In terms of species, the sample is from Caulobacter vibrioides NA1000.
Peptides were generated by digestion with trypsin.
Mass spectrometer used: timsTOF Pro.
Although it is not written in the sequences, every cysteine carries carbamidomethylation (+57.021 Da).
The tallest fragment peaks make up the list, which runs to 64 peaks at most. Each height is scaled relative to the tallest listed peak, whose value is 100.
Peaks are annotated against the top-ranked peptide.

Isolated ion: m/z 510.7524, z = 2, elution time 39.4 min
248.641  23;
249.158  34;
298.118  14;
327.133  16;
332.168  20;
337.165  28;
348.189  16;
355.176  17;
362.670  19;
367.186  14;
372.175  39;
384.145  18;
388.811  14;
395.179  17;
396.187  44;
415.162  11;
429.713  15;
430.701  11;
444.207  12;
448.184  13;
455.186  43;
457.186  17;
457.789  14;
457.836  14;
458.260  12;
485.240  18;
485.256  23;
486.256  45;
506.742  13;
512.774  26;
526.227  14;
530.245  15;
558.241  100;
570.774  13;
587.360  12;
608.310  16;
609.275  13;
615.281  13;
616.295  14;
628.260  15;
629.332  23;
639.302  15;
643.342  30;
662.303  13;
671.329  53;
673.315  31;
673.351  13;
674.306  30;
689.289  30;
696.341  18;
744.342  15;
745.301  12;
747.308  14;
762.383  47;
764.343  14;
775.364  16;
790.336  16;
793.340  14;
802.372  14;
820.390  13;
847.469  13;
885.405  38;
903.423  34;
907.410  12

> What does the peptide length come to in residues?
Its length is 8 residues.

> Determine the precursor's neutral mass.
1019.490 Da = 2 × (m/z − 1.00728).

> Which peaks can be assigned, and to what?
y5 at 673.315 | y5 2+ at 337.165 | y6 at 744.342 | y7 at 907.410 | b3 at 348.189 | b4 at 485.256 | b5 at 671.329 | b6 at 802.372 | b7 at 903.423 | y3-H2O at 332.168 | b7-H2O at 885.405 | a2 at 249.158 | internal HWM at 455.186 | internal AHWM at 526.227

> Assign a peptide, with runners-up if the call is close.
  LYAHWMTV | confident